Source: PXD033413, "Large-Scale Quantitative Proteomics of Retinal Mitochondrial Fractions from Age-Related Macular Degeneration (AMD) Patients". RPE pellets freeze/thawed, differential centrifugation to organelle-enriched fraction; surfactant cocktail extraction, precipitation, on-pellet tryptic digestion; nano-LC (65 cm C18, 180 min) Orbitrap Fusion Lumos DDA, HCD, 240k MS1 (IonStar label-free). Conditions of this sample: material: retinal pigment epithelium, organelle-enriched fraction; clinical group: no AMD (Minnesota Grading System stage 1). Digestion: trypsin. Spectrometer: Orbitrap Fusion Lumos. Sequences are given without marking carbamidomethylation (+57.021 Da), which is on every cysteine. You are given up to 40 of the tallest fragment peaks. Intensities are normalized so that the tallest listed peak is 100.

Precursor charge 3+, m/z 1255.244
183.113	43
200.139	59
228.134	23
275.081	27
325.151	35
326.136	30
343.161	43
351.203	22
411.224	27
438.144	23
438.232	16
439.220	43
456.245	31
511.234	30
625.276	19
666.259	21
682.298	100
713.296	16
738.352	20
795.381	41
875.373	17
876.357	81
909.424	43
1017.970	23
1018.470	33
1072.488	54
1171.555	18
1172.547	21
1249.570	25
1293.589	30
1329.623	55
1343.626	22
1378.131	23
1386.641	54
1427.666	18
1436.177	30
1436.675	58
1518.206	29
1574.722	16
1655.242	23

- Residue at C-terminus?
  Lysine (K).

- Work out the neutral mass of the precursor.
  In daltons, 3762.710, from (m/z − 1.00728) × 3.

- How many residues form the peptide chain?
  Number of residues: 34.

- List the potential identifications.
  QVDLCNYVSVNGATAHPHIENDGTVYNIGNCFGK - 0.99

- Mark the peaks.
  a2 at 200.139; b2 at 228.134; CN internal at 275.081; b3-H2O at 325.151; b3-NH3 at 326.136; b3 at 343.161; y3 at 351.203; CNY internal at 438.144; b4-H2O at 438.232; b4-NH3 at 439.220; b4 at 456.245; y4 at 511.234; y5 at 625.276; y6 at 682.298; b6-NH3 at 713.296; y7 at 795.381; b7-H2O at 875.373; b7-NH3 at 876.357; y8 at 909.424; y18^2 at 1017.970; y18^2 iso1 at 1018.470; y9 at 1072.488; y10 at 1171.555; y21^2 at 1172.547; prec-NH3^3 at 1249.570; y24^2 at 1293.589; y12 at 1329.623; y26-NH3^2 at 1378.131; y26^2 at 1386.641; y27-NH3^2 at 1427.666; y27^2 at 1436.177; y27^2 iso1 at 1436.675; y29^2 at 1574.722

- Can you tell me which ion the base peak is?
  m/z 682.298 is assigned as y6, that is, the last 6 residues (GNCFGK), charge 1+.

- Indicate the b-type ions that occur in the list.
  b2, b3 and b4.

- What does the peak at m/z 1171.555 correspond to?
  mz=1171.555; ion=y10; description=the last 10 residues (VYNIGNCFGK), charge 1+

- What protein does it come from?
  Retinoid isomerohydrolase (RPE65, Q16518), residues 165 to 198.